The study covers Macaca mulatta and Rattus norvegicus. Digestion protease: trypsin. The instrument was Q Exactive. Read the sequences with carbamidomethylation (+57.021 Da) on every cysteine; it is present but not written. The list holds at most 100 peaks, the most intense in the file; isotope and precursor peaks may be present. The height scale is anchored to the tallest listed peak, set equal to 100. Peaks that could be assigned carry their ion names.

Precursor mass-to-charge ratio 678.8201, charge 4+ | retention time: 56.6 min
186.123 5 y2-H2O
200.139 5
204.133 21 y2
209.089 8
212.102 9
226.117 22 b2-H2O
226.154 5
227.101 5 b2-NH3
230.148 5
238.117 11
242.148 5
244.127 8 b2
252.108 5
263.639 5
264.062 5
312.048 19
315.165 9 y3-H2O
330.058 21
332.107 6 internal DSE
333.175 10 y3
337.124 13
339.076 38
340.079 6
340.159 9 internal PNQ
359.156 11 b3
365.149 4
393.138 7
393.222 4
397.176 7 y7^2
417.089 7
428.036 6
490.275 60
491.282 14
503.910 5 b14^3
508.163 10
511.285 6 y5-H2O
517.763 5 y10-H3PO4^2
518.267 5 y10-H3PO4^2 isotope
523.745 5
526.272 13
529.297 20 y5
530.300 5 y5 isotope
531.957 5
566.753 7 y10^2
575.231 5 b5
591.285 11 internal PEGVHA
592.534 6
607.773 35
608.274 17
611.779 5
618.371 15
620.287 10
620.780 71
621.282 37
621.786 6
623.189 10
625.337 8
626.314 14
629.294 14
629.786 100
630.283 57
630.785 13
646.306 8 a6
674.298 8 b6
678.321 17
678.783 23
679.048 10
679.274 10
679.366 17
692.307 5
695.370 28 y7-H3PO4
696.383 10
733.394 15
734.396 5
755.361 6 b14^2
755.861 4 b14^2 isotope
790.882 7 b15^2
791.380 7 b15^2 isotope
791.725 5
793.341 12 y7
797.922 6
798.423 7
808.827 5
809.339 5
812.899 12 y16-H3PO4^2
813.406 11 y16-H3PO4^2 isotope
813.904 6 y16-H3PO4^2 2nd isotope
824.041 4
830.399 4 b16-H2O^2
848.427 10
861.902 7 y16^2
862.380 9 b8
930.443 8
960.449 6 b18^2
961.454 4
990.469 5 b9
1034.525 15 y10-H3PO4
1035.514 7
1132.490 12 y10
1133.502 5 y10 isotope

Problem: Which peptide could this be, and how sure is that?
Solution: DKDSEVSTKPEGVHAPNQPS(ph)PVEGK
Assignment confidence: 99%